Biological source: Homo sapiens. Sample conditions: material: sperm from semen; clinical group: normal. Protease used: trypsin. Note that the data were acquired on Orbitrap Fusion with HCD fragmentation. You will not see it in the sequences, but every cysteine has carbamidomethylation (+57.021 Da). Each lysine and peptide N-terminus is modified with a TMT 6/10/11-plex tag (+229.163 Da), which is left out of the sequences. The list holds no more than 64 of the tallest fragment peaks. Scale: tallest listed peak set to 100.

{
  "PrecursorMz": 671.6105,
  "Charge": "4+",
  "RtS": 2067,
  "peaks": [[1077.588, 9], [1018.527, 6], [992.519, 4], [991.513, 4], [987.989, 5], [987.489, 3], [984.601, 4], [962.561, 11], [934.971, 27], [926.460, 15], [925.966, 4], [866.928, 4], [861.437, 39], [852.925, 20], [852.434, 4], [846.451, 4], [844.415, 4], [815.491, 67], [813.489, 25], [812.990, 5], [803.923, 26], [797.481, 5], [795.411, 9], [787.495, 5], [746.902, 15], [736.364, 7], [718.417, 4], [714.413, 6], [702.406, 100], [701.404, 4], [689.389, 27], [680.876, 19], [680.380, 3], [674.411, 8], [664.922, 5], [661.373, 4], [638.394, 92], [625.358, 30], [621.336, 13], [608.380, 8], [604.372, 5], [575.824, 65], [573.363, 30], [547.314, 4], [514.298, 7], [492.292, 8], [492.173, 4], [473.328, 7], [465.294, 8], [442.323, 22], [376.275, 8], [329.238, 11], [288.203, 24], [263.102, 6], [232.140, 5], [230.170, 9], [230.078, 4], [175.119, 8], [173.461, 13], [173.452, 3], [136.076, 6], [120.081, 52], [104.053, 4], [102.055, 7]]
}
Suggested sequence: VIMELFDNDQVGKDEFLGR, very strong, 99%
Formula: C114[13C]8H193N27[15N]2O36S
Intensity explained: 72%
Cleavages seen: 17 of 18
From protein: Myoferlin (MYOF, Q9NZM1)
Protein's organism: Homo sapiens
Neutral mass: 2682.413 Da
Residues whose order the peaks leave open: F16-L17
Fragment annotation:
ion	m/z
y1	175.119
y2	232.140
y4	492.292
y5	621.336
y6	736.364
y7^2	547.314
y8^2	575.824
y9^2	625.358
y10^2	689.389
y11^2	746.902
y12^2	803.923
y13^2	861.437
y14^2	934.971
y15^2	991.513
b1	329.238
b2	442.323
b3	573.363
b4	702.406
b5	815.491
b6	962.561
b7	1077.588
y10-H2O^2	680.380
y10-NH3^2	680.876
y12-NH3^2	795.411
y13-H2O^2	852.434
y13-NH3^2	852.925
y14-H2O^2	925.966
y14-NH3^2	926.460
b5-H2O	797.481
a4	674.411
a5	787.495
internal DN	230.078
internal FD	263.102
internal FDND	492.173
imm E	102.055
imm M	104.053
imm F	120.081
tag ion	230.170
Probably mixed in: SGSLSVEEFMSLPELR, charge 3, m/z 670.69; its peaks: y2 288.203, y4 514.298, b5 661.373, y6 714.413, y8 992.519, b8 1018.527